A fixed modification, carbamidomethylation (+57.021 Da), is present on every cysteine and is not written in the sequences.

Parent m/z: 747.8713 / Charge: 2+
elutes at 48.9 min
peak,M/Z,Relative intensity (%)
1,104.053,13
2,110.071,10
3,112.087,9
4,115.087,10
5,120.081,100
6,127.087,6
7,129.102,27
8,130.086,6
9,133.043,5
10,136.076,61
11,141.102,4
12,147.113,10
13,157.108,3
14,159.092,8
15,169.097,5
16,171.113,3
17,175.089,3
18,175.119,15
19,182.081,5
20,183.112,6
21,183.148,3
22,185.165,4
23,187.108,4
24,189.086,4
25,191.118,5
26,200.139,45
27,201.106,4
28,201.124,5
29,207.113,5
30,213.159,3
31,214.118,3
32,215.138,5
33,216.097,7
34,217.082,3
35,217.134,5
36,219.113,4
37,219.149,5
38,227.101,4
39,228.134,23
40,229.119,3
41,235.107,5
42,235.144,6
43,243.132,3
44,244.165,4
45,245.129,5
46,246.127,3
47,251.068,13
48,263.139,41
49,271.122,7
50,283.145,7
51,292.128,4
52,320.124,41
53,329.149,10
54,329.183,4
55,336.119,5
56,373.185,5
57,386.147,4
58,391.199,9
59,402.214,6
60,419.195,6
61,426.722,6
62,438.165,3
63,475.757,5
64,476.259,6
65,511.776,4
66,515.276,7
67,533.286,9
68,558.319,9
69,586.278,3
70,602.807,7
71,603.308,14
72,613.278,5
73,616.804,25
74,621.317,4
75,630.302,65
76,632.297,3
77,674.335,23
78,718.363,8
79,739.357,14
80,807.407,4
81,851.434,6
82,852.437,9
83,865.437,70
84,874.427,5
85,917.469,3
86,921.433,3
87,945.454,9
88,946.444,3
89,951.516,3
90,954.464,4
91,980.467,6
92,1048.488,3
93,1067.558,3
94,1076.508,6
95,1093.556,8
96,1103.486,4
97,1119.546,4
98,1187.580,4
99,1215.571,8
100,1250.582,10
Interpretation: NIMRDPFAMRPF (confident, 99%)
Calculated mass: 1493.7272 Da; Precursor error: +0.6 ppm; Intensity explained: 49%; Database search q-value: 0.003; Precursor neutral mass: 1493.728 Da; Cleavage: one end was not made by the enzyme; Residues the ladder does not order: N1-I2, M3-R4, P6-F7, P11-F12
Marked peaks: 120.081 F immonium; 865.437 y7; 630.302 b5; 200.139 a2; 263.139 y2; 616.804 b10++; 228.134 b2; 739.357 parent-NH3++; 603.308 internal-PFAMR; 104.053 M immonium; 1250.582 y10-NH3; 945.454 b8; 112.087 R-NH3 immonium; 1215.571 b10-NH3; 515.276 b4; 980.467 y8; 1076.508 b9; 402.214 y3-NH3; 245.129 y2-H2O; 874.427 b7; 613.278 b5-NH3; 191.118 internal-FA-CO; 219.113 internal-FA; 621.317 y5; 1119.546 y9-NH3; 917.469 a8

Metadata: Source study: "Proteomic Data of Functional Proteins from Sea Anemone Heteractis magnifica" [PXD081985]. Conditions of this sample: organism: Heteractis magnifica; material: tentacle tissue. Peptides were generated by digestion with trypsin. Recorded with HCD fragmentation (instrument: Q Exactive).